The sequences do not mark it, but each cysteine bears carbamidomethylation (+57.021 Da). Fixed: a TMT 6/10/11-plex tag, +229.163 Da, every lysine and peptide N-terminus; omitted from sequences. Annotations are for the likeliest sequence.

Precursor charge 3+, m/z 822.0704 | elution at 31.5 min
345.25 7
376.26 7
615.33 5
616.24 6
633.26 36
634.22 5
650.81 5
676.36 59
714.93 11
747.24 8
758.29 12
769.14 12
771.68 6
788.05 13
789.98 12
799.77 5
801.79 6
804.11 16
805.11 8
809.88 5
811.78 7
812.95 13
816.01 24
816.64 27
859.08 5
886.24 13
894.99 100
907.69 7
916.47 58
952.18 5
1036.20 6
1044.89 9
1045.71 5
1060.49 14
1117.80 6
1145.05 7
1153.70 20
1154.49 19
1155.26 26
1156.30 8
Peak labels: 376.26 -> y1, 633.26 -> y3, 894.99 -> y14(2+), 1060.49 -> y17(2+), 345.25 -> b1, 676.36 -> b4, 714.93 -> b11(2+), 859.08 -> b14(2+), 916.47 -> b15(2+), 1044.89 -> b17(2+), 615.33 -> y3-H2O, 616.24 -> y3-NH3, 886.24 -> y14-H2O(2+) or y14-NH3(2+), 634.22 -> y3 M+1
Interpretation: DSEDNRQSPAVNSSDQEK
Assignment confidence: secure
Other contenders: none in contention
Modifications: only the fixed ones; Elemental formula: C93[13C]8H164N28[15N]2O41; Precursor error: +0.6 ppm; Intensity explained: 54%; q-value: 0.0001; From protein: RAB11-binding protein RELCH (Relch, Q148V7); Residues: 415-432; Neutral mass: 2463.189 Da; Order taken from the database: S2-D4, N5-V11, N12-S14, Q16-E17

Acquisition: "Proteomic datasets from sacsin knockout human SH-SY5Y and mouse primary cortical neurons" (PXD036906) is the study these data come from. Sample species: Mus musculus. The digest was prepared with trypsin. Dissociation method: CID. Low-resolution MS/MS; allow 0.5 m/z on fragment masses.